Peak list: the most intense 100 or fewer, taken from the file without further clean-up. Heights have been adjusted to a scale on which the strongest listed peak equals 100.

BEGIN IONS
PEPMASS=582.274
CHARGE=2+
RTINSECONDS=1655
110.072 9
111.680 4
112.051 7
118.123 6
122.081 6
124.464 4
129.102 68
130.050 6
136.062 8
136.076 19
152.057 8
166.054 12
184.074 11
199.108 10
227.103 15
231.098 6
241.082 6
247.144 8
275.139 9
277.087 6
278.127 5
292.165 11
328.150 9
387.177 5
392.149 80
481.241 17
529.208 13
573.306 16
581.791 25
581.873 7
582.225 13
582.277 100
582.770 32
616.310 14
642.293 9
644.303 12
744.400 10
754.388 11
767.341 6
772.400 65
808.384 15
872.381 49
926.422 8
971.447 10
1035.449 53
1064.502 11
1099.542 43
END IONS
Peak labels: 166.054 [y1 +M[Oxidation]], 392.149 [y3 +PE], 529.208 [y4 +H], 642.293 [y5 +I], 872.381 [y7 +TE], 1035.449 [y8 +Y], 292.165 [b2 +KY], 772.400 [b6], 231.098 [y2-CH4SO], 277.087 [y2-H2O], 328.150 [y3-CH4SO], 808.384 [y7-CH4SO], 971.447 [y8-CH4SO], 275.139 [b2-NH3], 754.388 [b6-H2O], 744.400 [a6], 582.277 [parent++], 199.108 [int(PE-CO)], 227.103 [int(PE)], 481.241 [int(TEIH)], 110.072 [imm H], 136.076 [imm Y]
Putative IDs:
1) KYTEIHPEM[Oxidation]: confident, 99%
Modifications: oxidation on M9; Molecular formula: C51H78N12O17S; Intensity explained: 61%; Backbone bonds with an ion: 6 of 8; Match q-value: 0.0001; Source protein: ADP-ribosyl cyclase/cyclic ADP-ribose hydrolase 1 (CD38, P28907); Organism: Homo sapiens; Residues the ladder does not order: T3-E4, P7-E8

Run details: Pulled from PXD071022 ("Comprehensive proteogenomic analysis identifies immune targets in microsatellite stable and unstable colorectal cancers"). Origin (species): Homo sapiens. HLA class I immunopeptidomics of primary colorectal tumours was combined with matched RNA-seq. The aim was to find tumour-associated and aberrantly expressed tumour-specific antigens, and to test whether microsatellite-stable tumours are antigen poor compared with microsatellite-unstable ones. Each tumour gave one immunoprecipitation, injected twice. Sample conditions: material: primary tumor tissue (sigmoid colon); clinical group: colon adenocarcinoma; extract: HLA class I peptides (W6/32 immunoprecipitation). Keep in mind that nobody digested this sample with a protease before measuring it. The instrument was Orbitrap Ascend.